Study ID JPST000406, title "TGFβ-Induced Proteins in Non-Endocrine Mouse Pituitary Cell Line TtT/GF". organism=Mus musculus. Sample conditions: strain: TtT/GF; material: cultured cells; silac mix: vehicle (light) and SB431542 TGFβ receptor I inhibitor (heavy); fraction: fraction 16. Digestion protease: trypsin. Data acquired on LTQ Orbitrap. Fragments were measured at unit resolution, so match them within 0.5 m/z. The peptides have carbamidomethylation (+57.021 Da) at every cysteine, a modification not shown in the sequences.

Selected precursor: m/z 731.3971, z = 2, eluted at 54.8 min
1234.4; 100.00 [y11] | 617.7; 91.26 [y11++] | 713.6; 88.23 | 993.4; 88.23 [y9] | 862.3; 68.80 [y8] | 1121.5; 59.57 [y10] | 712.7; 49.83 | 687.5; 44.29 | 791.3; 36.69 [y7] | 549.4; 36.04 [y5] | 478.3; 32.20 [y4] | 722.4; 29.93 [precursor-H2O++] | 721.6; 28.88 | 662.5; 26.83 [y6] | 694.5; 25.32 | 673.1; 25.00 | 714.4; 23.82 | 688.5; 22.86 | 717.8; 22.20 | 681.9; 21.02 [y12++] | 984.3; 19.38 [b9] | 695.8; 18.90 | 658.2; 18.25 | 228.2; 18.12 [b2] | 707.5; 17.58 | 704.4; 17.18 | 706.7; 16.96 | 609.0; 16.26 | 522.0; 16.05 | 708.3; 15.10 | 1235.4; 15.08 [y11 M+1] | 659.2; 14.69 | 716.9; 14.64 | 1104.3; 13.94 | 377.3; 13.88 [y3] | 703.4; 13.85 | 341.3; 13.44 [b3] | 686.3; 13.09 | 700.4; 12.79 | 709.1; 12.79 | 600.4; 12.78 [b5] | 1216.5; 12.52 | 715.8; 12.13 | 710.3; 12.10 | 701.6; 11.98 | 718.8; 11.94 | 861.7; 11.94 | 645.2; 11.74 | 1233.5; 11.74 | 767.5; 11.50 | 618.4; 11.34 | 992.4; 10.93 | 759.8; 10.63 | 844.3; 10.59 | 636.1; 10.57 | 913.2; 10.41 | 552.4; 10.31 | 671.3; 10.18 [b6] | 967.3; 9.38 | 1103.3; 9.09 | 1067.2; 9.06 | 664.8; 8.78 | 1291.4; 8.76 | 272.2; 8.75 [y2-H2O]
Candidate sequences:
#1 VQLQMAELATSHK(+6) [0.99]
PTMs: a heavy SILAC label on K13
Chemical formula: C56[13C]6H106N18O20S
Monoisotopic mass: 1460.7753 Da
Error: +3.0 ppm
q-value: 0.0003
Protein: Rab GTPase-binding effector protein 2 (Rabep2, Q91WG2)
Species: Mus musculus
Measured neutral mass: 1460.780 Da
Residues whose order the peaks leave open: S11-K13